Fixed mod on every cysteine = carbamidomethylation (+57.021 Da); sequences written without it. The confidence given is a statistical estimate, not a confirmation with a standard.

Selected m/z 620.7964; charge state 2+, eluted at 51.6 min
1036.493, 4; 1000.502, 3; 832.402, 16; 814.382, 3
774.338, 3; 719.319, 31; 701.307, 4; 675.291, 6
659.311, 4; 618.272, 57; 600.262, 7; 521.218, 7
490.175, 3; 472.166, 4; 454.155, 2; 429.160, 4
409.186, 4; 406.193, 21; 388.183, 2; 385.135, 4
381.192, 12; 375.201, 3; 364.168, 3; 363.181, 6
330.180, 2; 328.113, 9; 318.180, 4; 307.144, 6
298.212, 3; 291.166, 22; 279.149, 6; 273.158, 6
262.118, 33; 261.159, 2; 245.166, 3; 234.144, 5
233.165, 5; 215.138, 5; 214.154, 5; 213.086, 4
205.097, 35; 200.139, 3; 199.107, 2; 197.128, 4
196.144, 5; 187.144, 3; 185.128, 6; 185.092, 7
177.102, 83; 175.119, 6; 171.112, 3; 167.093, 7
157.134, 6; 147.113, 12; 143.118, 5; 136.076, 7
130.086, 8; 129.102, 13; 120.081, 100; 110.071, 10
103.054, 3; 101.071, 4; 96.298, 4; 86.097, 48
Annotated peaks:
147.113,y(1)
234.144,y(2)
291.166,y(3)
406.193,y(4)
521.218,y(5)
618.272,y(6)
719.319,y(7)
832.402,y(8)
1036.493,y(10)
205.097,b(2)
262.118,b(3)
409.186,b(4)
129.102,y(1)-H2O
130.086,y(1)-NH3
273.158,y(3)-H2O
388.183,y(4)-H2O
600.262,y(6)-H2O
701.307,y(7)-H2O
177.102,a(2)
381.192,a(4)
171.112,internal-TP-CO
185.092,internal-PD-CO
187.144,internal-IT-CO
197.128,internal-IT-H2O
199.107,internal-TP
213.086,internal-PD
215.138,internal-IT
233.165,internal-FI-CO
261.159,internal-FI
318.180,internal-GFI
328.113,internal-PDD
385.135,internal-PDDG
429.160,internal-TPDD
472.166,internal-PDDGS
86.097,immonium L/I
120.081,immonium F
Ranked matches:
* GFGFITPDDGSK: 99%
Mods: none
Molecular formula: C56H81N13O19
Calculated monoisotopic mass: 1239.5772 Da
Error: +0.9 ppm
Intensity explained: 83%
Bonds covered: 10 of 11
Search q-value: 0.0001

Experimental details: organism=Escherichia coli. Peptides were generated by digestion with trypsin. Fragmentation by HCD; spectra measured on Q Exactive.